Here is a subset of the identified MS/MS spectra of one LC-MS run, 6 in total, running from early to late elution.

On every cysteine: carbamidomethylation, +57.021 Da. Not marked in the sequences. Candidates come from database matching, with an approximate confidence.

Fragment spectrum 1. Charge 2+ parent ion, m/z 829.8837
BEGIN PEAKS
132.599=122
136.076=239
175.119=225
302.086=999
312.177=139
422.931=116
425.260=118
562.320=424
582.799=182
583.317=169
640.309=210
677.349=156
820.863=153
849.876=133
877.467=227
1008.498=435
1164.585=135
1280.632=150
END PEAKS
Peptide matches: {"YSEN(deam)GVMTVDHLHR": "90%"}
Modified residues: deamidation on N4 | Elemental formula: C70H107N21O24S | Cleavages seen: 9 of 13 | Observed mass: 1657.753 Da
Matched peaks:
y1: 175.119
y2: 312.177
y3: 425.260
y4: 562.320
y5: 677.349
y7: 877.467
y8: 1008.498
y10: 1164.585
y10^2: 582.799
y11^2: 640.309
prec-H2O^2: 820.863
Imm-Y: 136.076

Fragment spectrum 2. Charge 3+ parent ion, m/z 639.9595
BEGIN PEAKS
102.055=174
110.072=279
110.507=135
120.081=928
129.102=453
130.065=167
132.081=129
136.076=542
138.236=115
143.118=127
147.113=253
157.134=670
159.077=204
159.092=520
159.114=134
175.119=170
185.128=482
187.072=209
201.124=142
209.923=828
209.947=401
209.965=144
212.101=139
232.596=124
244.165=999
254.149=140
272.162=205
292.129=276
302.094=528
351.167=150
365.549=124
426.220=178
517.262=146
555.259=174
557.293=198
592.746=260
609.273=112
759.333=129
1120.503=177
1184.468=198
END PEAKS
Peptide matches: {"LASAGYAVFGM(ox)DYEGHGR via the M+1 peak": "90%"}
Modified residues: oxidation on M11 | Elemental formula: C84H121N23O27S | Cleavages seen: 7 of 17 | Observed mass: 1916.857 Da (M+1 peak)
Matched peaks:
y1: 175.119
y4: 426.220
y5: 555.259
y10: 1184.468
y10^2: 592.746
y13^2: 759.333
b2: 185.128
b3: 272.162
b3-H2O: 254.149
a2: 157.134
a3: 244.165
internal AS: 159.077
internal EG: 187.072
internal AGY: 292.129
Imm-E: 102.055
Imm-H: 110.072
Imm-F: 120.081
Imm-Y: 136.076

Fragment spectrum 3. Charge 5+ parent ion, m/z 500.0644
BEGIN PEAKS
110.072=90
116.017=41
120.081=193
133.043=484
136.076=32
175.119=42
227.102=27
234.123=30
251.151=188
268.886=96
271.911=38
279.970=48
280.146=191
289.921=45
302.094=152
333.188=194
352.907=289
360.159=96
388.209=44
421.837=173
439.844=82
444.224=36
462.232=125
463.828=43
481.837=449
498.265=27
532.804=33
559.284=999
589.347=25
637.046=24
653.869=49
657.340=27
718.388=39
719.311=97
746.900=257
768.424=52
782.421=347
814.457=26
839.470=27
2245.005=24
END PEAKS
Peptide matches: {"LHHALLELHLEEGALVCPETGR via the M+2 peak": "99%"}
Modified residues: only the fixed ones | Elemental formula: C109H176N32O33S | Cleavages seen: 14 of 21 | Protein: Multifunctional methyltransferase subunit TRM112 homolog A (TRM112A, Q8LFJ5) | Observed mass: 2495.286 Da (M+2 peak)
Matched peaks:
y1: 175.119
y3: 333.188
y4: 462.232
y5: 559.284
y5^2: 280.146
y6: 719.311
y6^2: 360.159
b2: 251.151
b3: 388.209
b7: 814.457
b9^2: 532.804
b10^2: 589.347
b11^2: 653.869
b12^2: 718.388
b13^2: 746.900
b13^3: 498.265
b14^2: 782.421
y4-H2O: 444.224
internal PE: 227.102
Imm-H: 110.072
Imm-C(cam): 133.043

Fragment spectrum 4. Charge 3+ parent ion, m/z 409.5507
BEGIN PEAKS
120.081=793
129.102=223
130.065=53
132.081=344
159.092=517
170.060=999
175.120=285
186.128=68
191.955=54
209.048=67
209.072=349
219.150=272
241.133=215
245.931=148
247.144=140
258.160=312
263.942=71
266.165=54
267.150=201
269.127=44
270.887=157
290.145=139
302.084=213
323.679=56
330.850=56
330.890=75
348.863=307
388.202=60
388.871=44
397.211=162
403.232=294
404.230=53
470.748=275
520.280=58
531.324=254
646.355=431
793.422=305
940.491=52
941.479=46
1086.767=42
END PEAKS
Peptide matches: {"WVFFDKLDR via the M+1 peak": "99%"}
Modified residues: none | Elemental formula: C60H84N14O14 | Cleavages seen: 8 of 8 | Observed mass: 1225.630 Da (M+1 peak)
Matched peaks:
y1: 175.120
y2: 290.145
y3: 403.232
y4: 531.324
y4^2: 266.165
y5: 646.355
y5^2: 323.679
y6: 793.422
y6^2: 397.211
y7: 940.491
y7^2: 470.748
y8^2: 520.280
y6-H2O^2: 388.202
a2: 258.160
internal VF-CO: 219.150
internal VF: 247.144
Imm-F: 120.081
Imm-W: 159.092

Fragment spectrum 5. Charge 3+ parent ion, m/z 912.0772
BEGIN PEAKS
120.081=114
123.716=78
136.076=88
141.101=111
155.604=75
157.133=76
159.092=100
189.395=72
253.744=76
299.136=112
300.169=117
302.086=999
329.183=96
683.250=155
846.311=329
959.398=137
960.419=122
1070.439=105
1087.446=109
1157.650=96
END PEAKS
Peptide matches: {"LWDNKWLSENTMQQLYCDTCK via the M+1 peak": "85%"}
Modified residues: only the fixed ones | Elemental formula: C118H177N31O38S3 | Cleavages seen: 5 of 20 | Observed mass: 2733.210 Da (M+1 peak)
Matched peaks:
y5: 683.250
y6: 846.311
y7: 959.398
y8: 1087.446
b2: 300.169
y8-NH3: 1070.439
Imm-Y: 136.076
Imm-W: 159.092

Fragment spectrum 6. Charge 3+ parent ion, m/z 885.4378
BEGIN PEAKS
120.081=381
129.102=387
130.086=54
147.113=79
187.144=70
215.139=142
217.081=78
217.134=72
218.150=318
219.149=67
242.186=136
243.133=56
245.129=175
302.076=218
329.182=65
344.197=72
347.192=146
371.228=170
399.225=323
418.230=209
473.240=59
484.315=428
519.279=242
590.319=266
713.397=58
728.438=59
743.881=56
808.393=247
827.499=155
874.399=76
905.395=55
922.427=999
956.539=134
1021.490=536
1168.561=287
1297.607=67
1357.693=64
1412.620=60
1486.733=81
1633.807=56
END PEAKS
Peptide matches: {"IKLEPFVEGQTDEFVNW(diox)ATAEAK": "90%"}
Modified residues: dioxidation on W17 | Elemental formula: C120H180N28O40 | Cleavages seen: 17 of 22 | Protein: (thale cress) hypothetical protein (At4g39150, A0A384LIF6) | Observed mass: 2653.292 Da
Matched peaks:
y1: 147.113
y2: 218.150
y3: 347.192
y4: 418.230
y5: 519.279
y6: 590.319
y7: 808.393
y8: 922.427
y9: 1021.490
y10: 1168.561
y11: 1297.607
y12: 1412.620
b2: 242.186
b4: 484.315
b6: 728.438
b7: 827.499
b8: 956.539
b12: 1357.693
b13: 1486.733
b13^2: 743.881
b14: 1633.807
y1-H2O: 129.102
y1-NH3: 130.086
y3-H2O: 329.182
y8-NH3: 905.395
internal LE-CO: 215.139
internal TD: 217.081
internal PF-CO: 217.134
internal LE: 243.133
internal PF: 245.129
internal PFV: 344.197
internal KLE: 371.228
internal EPFV: 473.240
Imm-F: 120.081

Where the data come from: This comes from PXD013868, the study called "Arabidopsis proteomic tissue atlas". The biological source of the sample is Arabidopsis thaliana. The sample: strain: Columbia-0; genotype: wild type. Cleavage enzyme: trypsin. Mass spectrometer: Q Exactive HF. Fragmentation method: HCD.